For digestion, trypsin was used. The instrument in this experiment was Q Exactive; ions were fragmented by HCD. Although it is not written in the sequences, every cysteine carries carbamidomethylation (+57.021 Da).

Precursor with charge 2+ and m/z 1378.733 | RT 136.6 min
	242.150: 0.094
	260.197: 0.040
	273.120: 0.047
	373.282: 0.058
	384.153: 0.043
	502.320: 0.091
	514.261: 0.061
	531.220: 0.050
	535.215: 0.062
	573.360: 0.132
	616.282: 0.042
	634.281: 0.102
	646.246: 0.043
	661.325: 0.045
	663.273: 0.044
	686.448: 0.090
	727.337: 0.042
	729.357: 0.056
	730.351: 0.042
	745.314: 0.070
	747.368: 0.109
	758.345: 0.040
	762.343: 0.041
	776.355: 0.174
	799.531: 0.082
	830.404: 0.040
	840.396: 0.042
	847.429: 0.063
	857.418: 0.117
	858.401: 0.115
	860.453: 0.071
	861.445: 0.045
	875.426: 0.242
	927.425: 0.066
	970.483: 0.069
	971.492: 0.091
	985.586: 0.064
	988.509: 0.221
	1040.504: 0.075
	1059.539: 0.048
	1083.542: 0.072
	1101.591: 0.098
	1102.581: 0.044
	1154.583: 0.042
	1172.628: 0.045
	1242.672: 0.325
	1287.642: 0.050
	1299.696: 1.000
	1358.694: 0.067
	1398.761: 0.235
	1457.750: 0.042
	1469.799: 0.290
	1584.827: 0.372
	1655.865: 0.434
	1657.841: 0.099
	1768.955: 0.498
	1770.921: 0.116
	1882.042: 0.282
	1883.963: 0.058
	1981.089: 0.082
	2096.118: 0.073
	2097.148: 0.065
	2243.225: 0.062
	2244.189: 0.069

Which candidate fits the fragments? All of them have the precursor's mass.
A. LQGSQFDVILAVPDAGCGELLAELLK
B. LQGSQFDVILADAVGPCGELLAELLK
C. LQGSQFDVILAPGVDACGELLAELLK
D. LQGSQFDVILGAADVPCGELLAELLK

B

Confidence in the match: 0.99
Assigned peaks:
  260.20 y2 +LK
  373.28 y3 +L
  502.32 y4 +E
  573.36 y5 +A
  686.45 y6 +L
  799.53 y7 +L
  985.59 y9 +GE
  1242.67 y11 +PC
  1299.70 y12 +G
  1398.76 y13 +V
  1469.80 y14 +A
  1584.83 y15 +D
  1655.87 y16 +A
  1768.96 y17 +L
  1882.04 y18 +I
  1981.09 y19 +V
  2096.12 y20 +D
  242.15 b2 +LQ
  514.26 b5 +GSQ
  661.33 b6 +F
  776.36 b7 +D
  875.43 b8 +V
  988.51 b9 +I
  1101.59 b10 +L
  1172.63 b11 +A
  1287.64 b12 +D
  1358.69 b13 +A
  1457.75 b14 +V
  758.35 b7-H2O
  857.42 b8-H2O
  858.40 b8-NH3
  971.49 b9-NH3
  847.43 a8
  273.12 int. QGS